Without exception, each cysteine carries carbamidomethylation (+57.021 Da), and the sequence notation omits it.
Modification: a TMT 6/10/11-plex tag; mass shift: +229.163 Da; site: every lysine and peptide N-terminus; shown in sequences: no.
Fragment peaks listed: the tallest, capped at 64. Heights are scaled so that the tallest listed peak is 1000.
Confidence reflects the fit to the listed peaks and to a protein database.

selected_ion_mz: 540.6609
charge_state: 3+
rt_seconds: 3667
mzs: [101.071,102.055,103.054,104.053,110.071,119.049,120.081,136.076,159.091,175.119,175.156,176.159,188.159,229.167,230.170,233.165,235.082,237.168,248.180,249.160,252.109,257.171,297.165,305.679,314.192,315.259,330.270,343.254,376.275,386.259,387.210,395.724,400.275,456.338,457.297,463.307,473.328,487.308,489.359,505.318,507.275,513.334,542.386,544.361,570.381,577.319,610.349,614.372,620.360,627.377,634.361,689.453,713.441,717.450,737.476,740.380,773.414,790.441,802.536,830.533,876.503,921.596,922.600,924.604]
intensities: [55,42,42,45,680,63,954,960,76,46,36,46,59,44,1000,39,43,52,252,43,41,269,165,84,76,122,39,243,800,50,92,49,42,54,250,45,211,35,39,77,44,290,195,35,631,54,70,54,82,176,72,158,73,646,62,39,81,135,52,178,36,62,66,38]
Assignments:
m/z 376.275: y1 +K
m/z 513.334: y2 +H
m/z 257.171: y2++
m/z 627.377: y3 +N
m/z 314.192: y3++
m/z 790.441: y4 +Y
m/z 395.724: y4++
m/z 343.254: b1 +I
m/z 400.275: b2 +G
m/z 457.297: b3 +G
m/z 570.381: b4 +L
m/z 717.450: b5 +F
m/z 830.533: b6 +I
m/z 610.349: y3-NH3
m/z 305.679: y3-NH3++
m/z 773.414: y4-NH3
m/z 387.210: y4-NH3++
m/z 315.259: a1
m/z 542.386: a4
m/z 689.453: a5
m/z 802.536: a6
m/z 252.109: int NH
m/z 110.071: imm. H
m/z 120.081: imm. F
m/z 136.076: imm. Y
m/z 230.170: intact tag
Hits: {"IGGLFIYNHK": "99%"}
Chemical formula: C72[13C]8H124N16[15N]2O17
Explained intensity: 77%
Source protein: Adaptor related protein complex 2 subunit mu 1a (AP2M1, I3JW28)
Residues: 2-11
Organism: Oreochromis niloticus
Measured neutral mass: 1618.961 Da

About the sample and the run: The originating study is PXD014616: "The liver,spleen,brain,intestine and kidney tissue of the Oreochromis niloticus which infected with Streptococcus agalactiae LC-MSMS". The sample comes from Oreochromis niloticus niloticus. The protease here was trypsin. These are HCD spectra acquired on Q Exactive.